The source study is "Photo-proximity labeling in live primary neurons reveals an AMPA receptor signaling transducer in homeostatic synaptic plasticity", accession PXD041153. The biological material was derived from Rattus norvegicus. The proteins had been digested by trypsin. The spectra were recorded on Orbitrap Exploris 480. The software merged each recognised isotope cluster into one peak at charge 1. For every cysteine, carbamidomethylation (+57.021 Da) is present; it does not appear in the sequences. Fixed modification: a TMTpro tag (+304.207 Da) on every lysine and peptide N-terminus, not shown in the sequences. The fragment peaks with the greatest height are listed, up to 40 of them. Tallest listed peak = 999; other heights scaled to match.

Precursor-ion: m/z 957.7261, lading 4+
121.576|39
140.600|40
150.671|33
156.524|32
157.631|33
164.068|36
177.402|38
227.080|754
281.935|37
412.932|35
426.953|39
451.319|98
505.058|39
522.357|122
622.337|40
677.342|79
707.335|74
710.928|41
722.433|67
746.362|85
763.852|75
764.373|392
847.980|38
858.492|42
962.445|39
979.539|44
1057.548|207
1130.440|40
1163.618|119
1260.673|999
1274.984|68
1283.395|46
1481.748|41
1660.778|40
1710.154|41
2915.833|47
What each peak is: y1 451.32, y2 522.36, y4 722.43, y6 979.54, y8 1163.62, y9 1260.67, b4 677.34, b5 764.37, b8 1057.55, y32-NH3(2+) 1660.78, b5-H2O 746.36
Best match: GEGESPPVNGADEAAGATGDAIEPAPPSQEAEAK - probable
PTMs: only the fixed ones
Elemental formula: C149[13C]14H257N39[15N]4O62
Mass error: +3.2 ppm
Intensity explained: 56%
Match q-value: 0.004
Protein match: MARCKS-related protein (Marcksl1, Q9EPH2)
Species: Rattus norvegicus
Neutral mass: 3826.875 Da